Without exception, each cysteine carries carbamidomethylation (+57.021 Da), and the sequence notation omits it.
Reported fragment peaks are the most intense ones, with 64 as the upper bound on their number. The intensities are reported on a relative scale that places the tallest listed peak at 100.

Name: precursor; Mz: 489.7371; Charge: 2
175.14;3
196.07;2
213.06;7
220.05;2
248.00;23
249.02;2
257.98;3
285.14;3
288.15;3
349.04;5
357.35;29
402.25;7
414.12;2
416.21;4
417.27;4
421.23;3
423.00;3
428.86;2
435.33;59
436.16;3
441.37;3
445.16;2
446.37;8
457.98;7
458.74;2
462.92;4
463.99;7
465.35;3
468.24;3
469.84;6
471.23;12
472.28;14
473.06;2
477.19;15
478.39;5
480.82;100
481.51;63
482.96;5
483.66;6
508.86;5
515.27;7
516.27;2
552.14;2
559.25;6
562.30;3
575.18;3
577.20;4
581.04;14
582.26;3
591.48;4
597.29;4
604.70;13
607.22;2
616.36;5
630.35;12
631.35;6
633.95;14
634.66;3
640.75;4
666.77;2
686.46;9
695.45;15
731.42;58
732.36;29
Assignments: prec-H2O^2 at 480.82; prec-NH3^2 at 481.51; y6 at 731.42; y6 iso1 at 732.36; y6-H2O^2 at 357.35; b2 at 248.00; y5 at 630.35; y3 at 402.25; y4 at 515.27; b5-H2O at 559.25; y5 iso1 at 631.35; b3 at 349.04; b5 at 577.20; y2 at 288.15; y1 at 175.14; y4 iso1 at 516.27; a2 at 220.05
Putative IDs:
1. SCTDLNLR | confident, 99%
Chemical formula: C38H67N13O15S
Mass error: -0.4 ppm
Intensity explained: 54%
Protein match: Galactose oxidase-like Early set domain-containing protein (CHLRE_17g732350v5, A0A2K3CR29)
Location: 667-674
Neutral mass: 977.460 Da

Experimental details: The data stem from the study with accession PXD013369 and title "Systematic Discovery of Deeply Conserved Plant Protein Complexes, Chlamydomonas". Source organism: Chlamydomonas reinhardtii. Recorded for this sample: run type: fraction series; strain: UTEX 2337 (cell wall-less); material: whole cells; extract: nuclear extract (CelLytic PN kit); method: size exclusion fractionation (BioSep-SEC-s4000), Orbitrap Fusion; fraction: 14. Proteolytic enzyme: trypsin. Fragment masses are of low resolution, good to about 0.5 m/z.